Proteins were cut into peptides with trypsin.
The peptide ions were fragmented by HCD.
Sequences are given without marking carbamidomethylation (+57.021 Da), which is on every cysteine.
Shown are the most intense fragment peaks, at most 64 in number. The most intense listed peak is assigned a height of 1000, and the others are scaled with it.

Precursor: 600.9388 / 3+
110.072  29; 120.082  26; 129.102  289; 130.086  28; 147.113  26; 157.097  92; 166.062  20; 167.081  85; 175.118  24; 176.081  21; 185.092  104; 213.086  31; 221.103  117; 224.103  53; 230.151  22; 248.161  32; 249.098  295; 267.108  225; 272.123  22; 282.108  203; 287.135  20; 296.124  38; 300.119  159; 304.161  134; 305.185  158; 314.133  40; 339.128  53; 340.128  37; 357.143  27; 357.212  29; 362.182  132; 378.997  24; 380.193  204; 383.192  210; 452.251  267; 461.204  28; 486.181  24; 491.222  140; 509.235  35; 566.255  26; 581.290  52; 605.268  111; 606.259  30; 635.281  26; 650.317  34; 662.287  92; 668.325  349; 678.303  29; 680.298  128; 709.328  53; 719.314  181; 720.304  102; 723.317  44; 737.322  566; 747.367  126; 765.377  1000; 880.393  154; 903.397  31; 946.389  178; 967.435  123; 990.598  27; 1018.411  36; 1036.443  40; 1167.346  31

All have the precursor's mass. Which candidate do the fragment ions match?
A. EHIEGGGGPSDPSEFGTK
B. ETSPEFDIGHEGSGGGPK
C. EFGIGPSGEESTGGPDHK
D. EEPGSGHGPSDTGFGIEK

Select A (EHIEGGGGPSDPSEFGTK). Match counts for b and y ions: 17 for A, 1 for B, 1 for C and 1 for D.

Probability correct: 99%
Identified fragments: y1 147.11, y2 248.16, y3 305.19, y4 452.25, y5 581.29, y6 668.33, y7 765.38, y7 2+ 383.19, y8 880.39, y9 967.44, b2 267.11, b3 380.19, b4 509.24, b5 566.26, b7 680.30, b8 737.32, b10 2+ 461.20, y1-H2O 129.10, y1-NH3 130.09, y2-H2O 230.15, y6-H2O 650.32, y7-H2O 747.37, b2-H2O 249.10, b3-H2O 362.18, b4-H2O 491.22, b6-H2O 605.27, b7-H2O 662.29, b8-H2O 719.31, b10-H2O 903.40, b11-H2O 1018.41, a8 709.33, internal PS-CO 157.10, internal PS-H2O 167.08, internal PS 185.09, internal DP 213.09, internal PSD-H2O 282.11, internal PSE-H2O 296.12, internal PSD 300.12, internal PSE 314.13, internal GPSD 357.14, imm H 110.07, imm F 120.08